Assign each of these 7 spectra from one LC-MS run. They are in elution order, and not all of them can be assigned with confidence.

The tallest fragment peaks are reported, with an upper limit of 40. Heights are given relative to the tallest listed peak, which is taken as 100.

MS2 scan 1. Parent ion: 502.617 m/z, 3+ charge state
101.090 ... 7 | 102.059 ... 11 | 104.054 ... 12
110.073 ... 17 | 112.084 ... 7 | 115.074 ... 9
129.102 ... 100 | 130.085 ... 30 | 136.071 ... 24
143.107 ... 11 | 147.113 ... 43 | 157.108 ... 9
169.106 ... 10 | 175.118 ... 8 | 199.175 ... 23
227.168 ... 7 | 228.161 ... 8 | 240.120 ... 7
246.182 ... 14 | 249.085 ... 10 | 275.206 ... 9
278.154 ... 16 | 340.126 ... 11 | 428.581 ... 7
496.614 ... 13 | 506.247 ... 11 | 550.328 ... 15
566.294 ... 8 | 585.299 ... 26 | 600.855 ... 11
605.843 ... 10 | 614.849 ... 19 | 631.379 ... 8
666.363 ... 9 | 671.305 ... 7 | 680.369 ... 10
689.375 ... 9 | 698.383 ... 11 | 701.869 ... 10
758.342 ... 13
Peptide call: RPHDRVPLKEMK
Chance of being right: 90%
Alternatives: none
PTMs: none | Backbone bonds with an ion: 4 of 11 | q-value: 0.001
Assignments:
101.090 ... 7 [?] | 102.059 ... 11 [?] | 104.054 ... 12 [imm(M)]
110.073 ... 17 [imm(H)] | 112.084 ... 7 [?] | 115.074 ... 9 [?]
129.102 ... 100 [y1-H2O] | 130.085 ... 30 [y1-NH3] | 136.071 ... 24 [?]
143.107 ... 11 [?] | 147.113 ... 43 [y1] | 157.108 ... 9 [?]
169.106 ... 10 [?] | 175.118 ... 8 [?] | 199.175 ... 23 [?]
227.168 ... 7 [?] | 228.161 ... 8 [?] | 240.120 ... 7 [?]
246.182 ... 14 [?] | 249.085 ... 10 [?] | 275.206 ... 9 [?]
278.154 ... 16 [y2] | 340.126 ... 11 [?] | 428.581 ... 7 [?]
496.614 ... 13 [precursor-H2O+++] | 506.247 ... 11 [b4] | 550.328 ... 15 [b9++]
566.294 ... 8 [?] | 585.299 ... 26 [?] | 600.855 ... 11 [?]
605.843 ... 10 [b10-H2O++] | 614.849 ... 19 [b10++] | 631.379 ... 8 [?]
666.363 ... 9 [y11-H2O++] | 671.305 ... 7 [?] | 680.369 ... 10 [b11++]
689.375 ... 9 [?] | 698.383 ... 11 [?] | 701.869 ... 10 [?]
758.342 ... 13 [?]

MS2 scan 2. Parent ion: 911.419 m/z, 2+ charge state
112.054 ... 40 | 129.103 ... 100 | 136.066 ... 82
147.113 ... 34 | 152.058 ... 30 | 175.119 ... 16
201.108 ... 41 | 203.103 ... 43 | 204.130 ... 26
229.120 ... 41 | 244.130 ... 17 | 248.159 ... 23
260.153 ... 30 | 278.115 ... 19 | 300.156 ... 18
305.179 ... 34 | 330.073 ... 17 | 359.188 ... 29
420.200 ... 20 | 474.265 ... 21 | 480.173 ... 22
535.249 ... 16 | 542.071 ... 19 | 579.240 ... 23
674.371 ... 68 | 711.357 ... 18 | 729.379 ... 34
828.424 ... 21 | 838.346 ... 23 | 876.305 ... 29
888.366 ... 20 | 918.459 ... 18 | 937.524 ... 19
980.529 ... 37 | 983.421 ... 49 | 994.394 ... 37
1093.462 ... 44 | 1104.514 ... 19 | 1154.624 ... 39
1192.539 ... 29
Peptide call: VEASDKVVTNDEDDTGK
Chance of being right: 90%
Alternatives: none
PTMs: none | Backbone bonds with an ion: 7 of 16
Assignments:
112.054 ... 40 [?] | 129.103 ... 100 [y1-H2O] | 136.066 ... 82 [?]
147.113 ... 34 [y1] | 152.058 ... 30 [?] | 175.119 ... 16 [?]
201.108 ... 41 [?] | 203.103 ... 43 [?] | 204.130 ... 26 [?]
229.120 ... 41 [b2] | 244.130 ... 17 [?] | 248.159 ... 23 [?]
260.153 ... 30 [?] | 278.115 ... 19 [?] | 300.156 ... 18 [b3]
305.179 ... 34 [y3] | 330.073 ... 17 [?] | 359.188 ... 29 [?]
420.200 ... 20 [?] | 474.265 ... 21 [?] | 480.173 ... 22 [?]
535.249 ... 16 [?] | 542.071 ... 19 [?] | 579.240 ... 23 [?]
674.371 ... 68 [?] | 711.357 ... 18 [b7-H2O] | 729.379 ... 34 [b7]
828.424 ... 21 [?] | 838.346 ... 23 [?] | 876.305 ... 29 [?]
888.366 ... 20 [?] | 918.459 ... 18 [?] | 937.524 ... 19 [?]
980.529 ... 37 [?] | 983.421 ... 49 [?] | 994.394 ... 37 [y9]
1093.462 ... 44 [y10] | 1104.514 ... 19 [?] | 1154.624 ... 39 [?]
1192.539 ... 29 [y11]

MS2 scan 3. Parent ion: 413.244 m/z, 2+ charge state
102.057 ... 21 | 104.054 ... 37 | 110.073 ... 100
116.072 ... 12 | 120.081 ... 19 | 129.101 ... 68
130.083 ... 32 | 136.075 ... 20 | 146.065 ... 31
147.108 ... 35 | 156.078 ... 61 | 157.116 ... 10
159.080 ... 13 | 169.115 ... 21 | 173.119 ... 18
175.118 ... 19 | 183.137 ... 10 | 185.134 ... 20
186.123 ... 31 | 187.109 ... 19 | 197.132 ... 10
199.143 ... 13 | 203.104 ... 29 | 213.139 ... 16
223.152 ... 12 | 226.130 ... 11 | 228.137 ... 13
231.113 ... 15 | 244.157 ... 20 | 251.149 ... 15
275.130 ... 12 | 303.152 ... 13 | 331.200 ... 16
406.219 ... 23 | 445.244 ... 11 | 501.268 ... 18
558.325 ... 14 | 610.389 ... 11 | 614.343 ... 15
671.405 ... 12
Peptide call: HLESVIK
Chance of being right: 60%
Alternatives: other (prob. 40%)
Assignments:
102.057 ... 21 [?] | 104.054 ... 37 [?] | 110.073 ... 100 [imm(H)]
116.072 ... 12 [?] | 120.081 ... 19 [?] | 129.101 ... 68 [y1-H2O]
130.083 ... 32 [?] | 136.075 ... 20 [?] | 146.065 ... 31 [?]
147.108 ... 35 [?] | 156.078 ... 61 [?] | 157.116 ... 10 [?]
159.080 ... 13 [?] | 169.115 ... 21 [?] | 173.119 ... 18 [?]
175.118 ... 19 [?] | 183.137 ... 10 [?] | 185.134 ... 20 [?]
186.123 ... 31 [?] | 187.109 ... 19 [?] | 197.132 ... 10 [?]
199.143 ... 13 [?] | 203.104 ... 29 [?] | 213.139 ... 16 [?]
223.152 ... 12 [a2] | 226.130 ... 11 [?] | 228.137 ... 13 [?]
231.113 ... 15 [?] | 244.157 ... 20 [?] | 251.149 ... 15 [b2]
275.130 ... 12 [?] | 303.152 ... 13 [?] | 331.200 ... 16 [?]
406.219 ... 23 [?] | 445.244 ... 11 [?] | 501.268 ... 18 [?]
558.325 ... 14 [?] | 610.389 ... 11 [?] | 614.343 ... 15 [?]
671.405 ... 12 [y6-NH3]

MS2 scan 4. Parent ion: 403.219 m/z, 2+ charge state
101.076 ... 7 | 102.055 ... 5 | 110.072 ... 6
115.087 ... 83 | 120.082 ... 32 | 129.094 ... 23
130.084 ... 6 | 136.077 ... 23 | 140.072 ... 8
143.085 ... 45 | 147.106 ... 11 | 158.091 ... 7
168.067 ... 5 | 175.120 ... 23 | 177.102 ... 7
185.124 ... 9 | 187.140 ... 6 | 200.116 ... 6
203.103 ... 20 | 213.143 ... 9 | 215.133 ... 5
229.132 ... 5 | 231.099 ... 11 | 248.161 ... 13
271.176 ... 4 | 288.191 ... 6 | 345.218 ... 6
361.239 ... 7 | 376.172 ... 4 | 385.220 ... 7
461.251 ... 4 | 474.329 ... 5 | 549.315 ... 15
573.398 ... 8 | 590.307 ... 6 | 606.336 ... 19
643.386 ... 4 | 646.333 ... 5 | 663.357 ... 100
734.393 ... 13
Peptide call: AAGGFGGIR
Chance of being right: 99%
Alternatives: none
PTMs: none | Backbone bonds with an ion: 5 of 8 | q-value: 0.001
Assignments:
101.076 ... 7 [?] | 102.055 ... 5 [?] | 110.072 ... 6 [?]
115.087 ... 83 [a2] | 120.082 ... 32 [imm(F)] | 129.094 ... 23 [?]
130.084 ... 6 [?] | 136.077 ... 23 [?] | 140.072 ... 8 [?]
143.085 ... 45 [?] | 147.106 ... 11 [?] | 158.091 ... 7 [y1-NH3]
168.067 ... 5 [?] | 175.120 ... 23 [y1] | 177.102 ... 7 [?]
185.124 ... 9 [?] | 187.140 ... 6 [?] | 200.116 ... 6 [?]
203.103 ... 20 [?] | 213.143 ... 9 [?] | 215.133 ... 5 [?]
229.132 ... 5 [?] | 231.099 ... 11 [?] | 248.161 ... 13 [?]
271.176 ... 4 [y2-NH3] | 288.191 ... 6 [?] | 345.218 ... 6 [?]
361.239 ... 7 [?] | 376.172 ... 4 [?] | 385.220 ... 7 [y4-NH3]
461.251 ... 4 [?] | 474.329 ... 5 [?] | 549.315 ... 15 [y5]
573.398 ... 8 [?] | 590.307 ... 6 [?] | 606.336 ... 19 [y6]
643.386 ... 4 [?] | 646.333 ... 5 [y7-NH3] | 663.357 ... 100 [y7]
734.393 ... 13 [y8]

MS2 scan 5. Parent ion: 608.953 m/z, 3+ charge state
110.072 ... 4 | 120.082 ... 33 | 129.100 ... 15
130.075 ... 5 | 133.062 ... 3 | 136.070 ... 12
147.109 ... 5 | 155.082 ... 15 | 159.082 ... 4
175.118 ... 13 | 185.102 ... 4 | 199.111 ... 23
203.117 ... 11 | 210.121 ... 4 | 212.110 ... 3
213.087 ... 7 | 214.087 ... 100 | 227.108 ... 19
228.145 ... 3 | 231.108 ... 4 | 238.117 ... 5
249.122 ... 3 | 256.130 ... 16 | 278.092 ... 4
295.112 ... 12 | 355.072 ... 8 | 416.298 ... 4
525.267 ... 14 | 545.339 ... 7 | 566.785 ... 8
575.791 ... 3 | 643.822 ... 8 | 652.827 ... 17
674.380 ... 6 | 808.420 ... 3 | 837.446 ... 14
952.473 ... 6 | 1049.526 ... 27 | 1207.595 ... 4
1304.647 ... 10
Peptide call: FM[Oxidation]PEPGTPDYEELKR
Chance of being right: 99%
Alternatives: none
PTMs: oxidation on M2 | Backbone bonds with an ion: 11 of 14 | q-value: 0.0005
Assignments:
110.072 ... 4 [?] | 120.082 ... 33 [imm(F)] | 129.100 ... 15 [?]
130.075 ... 5 [?] | 133.062 ... 3 [?] | 136.070 ... 12 [?]
147.109 ... 5 [?] | 155.082 ... 15 [int. PG] | 159.082 ... 4 [?]
175.118 ... 13 [y1] | 185.102 ... 4 [?] | 199.111 ... 23 [?]
203.117 ... 11 [?] | 210.121 ... 4 [?] | 212.110 ... 3 [?]
213.087 ... 7 [int. PD] | 214.087 ... 100 [?] | 227.108 ... 19 [?]
228.145 ... 3 [?] | 231.108 ... 4 [?] | 238.117 ... 5 [int. PGT-H2O]
249.122 ... 3 [?] | 256.130 ... 16 [int. PGT] | 278.092 ... 4 [?]
295.112 ... 12 [b2] | 355.072 ... 8 [?] | 416.298 ... 4 [y3]
525.267 ... 14 [y8++] | 545.339 ... 7 [y4] | 566.785 ... 8 [y9-H2O++]
575.791 ... 3 [y9++] | 643.822 ... 8 [y11-H2O++] | 652.827 ... 17 [y11++]
674.380 ... 6 [y5] | 808.420 ... 3 [?] | 837.446 ... 14 [y6]
952.473 ... 6 [y7] | 1049.526 ... 27 [y8] | 1207.595 ... 4 [y10]
1304.647 ... 10 [y11]

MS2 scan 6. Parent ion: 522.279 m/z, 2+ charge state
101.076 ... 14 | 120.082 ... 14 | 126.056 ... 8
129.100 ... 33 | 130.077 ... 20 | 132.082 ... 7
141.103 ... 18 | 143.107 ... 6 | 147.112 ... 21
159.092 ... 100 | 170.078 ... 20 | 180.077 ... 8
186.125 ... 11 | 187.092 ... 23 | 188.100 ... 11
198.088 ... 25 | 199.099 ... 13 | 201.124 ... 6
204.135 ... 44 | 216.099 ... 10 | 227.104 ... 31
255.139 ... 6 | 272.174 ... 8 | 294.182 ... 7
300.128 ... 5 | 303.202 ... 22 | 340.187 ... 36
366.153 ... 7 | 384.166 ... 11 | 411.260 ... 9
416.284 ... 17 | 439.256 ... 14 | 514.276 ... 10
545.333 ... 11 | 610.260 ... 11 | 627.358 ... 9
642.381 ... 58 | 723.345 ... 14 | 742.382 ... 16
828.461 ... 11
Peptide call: QSWPELVGK
Chance of being right: 99%
Alternatives: none
PTMs: none | Backbone bonds with an ion: 7 of 8 | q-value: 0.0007
Assignments:
101.076 ... 14 [?] | 120.082 ... 14 [?] | 126.056 ... 8 [?]
129.100 ... 33 [?] | 130.077 ... 20 [?] | 132.082 ... 7 [?]
141.103 ... 18 [?] | 143.107 ... 6 [?] | 147.112 ... 21 [y1]
159.092 ... 100 [imm(W)] | 170.078 ... 20 [?] | 180.077 ... 8 [?]
186.125 ... 11 [y2-H2O] | 187.092 ... 23 [?] | 188.100 ... 11 [a2]
198.088 ... 25 [b2-H2O] | 199.099 ... 13 [?] | 201.124 ... 6 [?]
204.135 ... 44 [y2] | 216.099 ... 10 [b2] | 227.104 ... 31 [int. PE]
255.139 ... 6 [?] | 272.174 ... 8 [?] | 294.182 ... 7 [?]
300.128 ... 5 [?] | 303.202 ... 22 [y3] | 340.187 ... 36 [int. PEL]
366.153 ... 7 [?] | 384.166 ... 11 [b3-H2O] | 411.260 ... 9 [?]
416.284 ... 17 [y4] | 439.256 ... 14 [int. PELV] | 514.276 ... 10 [?]
545.333 ... 11 [y5] | 610.260 ... 11 [b5-H2O] | 627.358 ... 9 [?]
642.381 ... 58 [y6] | 723.345 ... 14 [b6-H2O] | 742.382 ... 16 [?]
828.461 ... 11 [y7]

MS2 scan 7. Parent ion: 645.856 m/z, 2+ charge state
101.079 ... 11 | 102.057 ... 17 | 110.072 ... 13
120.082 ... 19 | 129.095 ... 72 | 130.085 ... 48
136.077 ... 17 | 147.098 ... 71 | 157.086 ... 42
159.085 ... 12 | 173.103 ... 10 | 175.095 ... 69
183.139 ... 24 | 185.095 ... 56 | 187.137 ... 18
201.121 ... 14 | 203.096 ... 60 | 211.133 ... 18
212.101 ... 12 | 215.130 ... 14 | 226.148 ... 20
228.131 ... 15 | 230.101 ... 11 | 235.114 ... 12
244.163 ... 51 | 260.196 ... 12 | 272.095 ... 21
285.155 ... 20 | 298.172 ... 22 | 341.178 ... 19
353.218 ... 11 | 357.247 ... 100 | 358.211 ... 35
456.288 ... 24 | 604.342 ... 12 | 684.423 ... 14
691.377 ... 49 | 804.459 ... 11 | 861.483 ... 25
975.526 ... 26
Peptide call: TTLNGISFVNPK
Chance of being right: 99%
Alternatives: none
PTMs: none | Backbone bonds with an ion: 7 of 11 | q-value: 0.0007
Assignments:
101.079 ... 11 [?] | 102.057 ... 17 [?] | 110.072 ... 13 [?]
120.082 ... 19 [imm(F)] | 129.095 ... 72 [?] | 130.085 ... 48 [y1-NH3]
136.077 ... 17 [?] | 147.098 ... 71 [?] | 157.086 ... 42 [?]
159.085 ... 12 [?] | 173.103 ... 10 [?] | 175.095 ... 69 [?]
183.139 ... 24 [?] | 185.095 ... 56 [b2-H2O] | 187.137 ... 18 [?]
201.121 ... 14 [?] | 203.096 ... 60 [?] | 211.133 ... 18 [?]
212.101 ... 12 [?] | 215.130 ... 14 [?] | 226.148 ... 20 [?]
228.131 ... 15 [?] | 230.101 ... 11 [?] | 235.114 ... 12 [?]
244.163 ... 51 [y2] | 260.196 ... 12 [?] | 272.095 ... 21 [?]
285.155 ... 20 [int. LNG] | 298.172 ... 22 [b3-H2O] | 341.178 ... 19 [y3-NH3]
353.218 ... 11 [?] | 357.247 ... 100 [?] | 358.211 ... 35 [y3]
456.288 ... 24 [?] | 604.342 ... 12 [y5] | 684.423 ... 14 [?]
691.377 ... 49 [y6] | 804.459 ... 11 [y7] | 861.483 ... 25 [y8]
975.526 ... 26 [y9]

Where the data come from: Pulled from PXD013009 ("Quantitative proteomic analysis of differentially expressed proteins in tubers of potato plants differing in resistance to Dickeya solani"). Organism: Solanum tuberosum. The study compares tuber proteomes of potato cultivars and diploid Solanum hybrid clones that are highly resistant or susceptible to the soft-rot bacterium Dickeya solani. Tubers were wounded and inoculated with bacteria, mock-inoculated with water, or left intact, and sampled 8 hours later for label-free proteomics. Enzyme used for proteolysis: trypsin. Acquisition instrument: Q Exactive.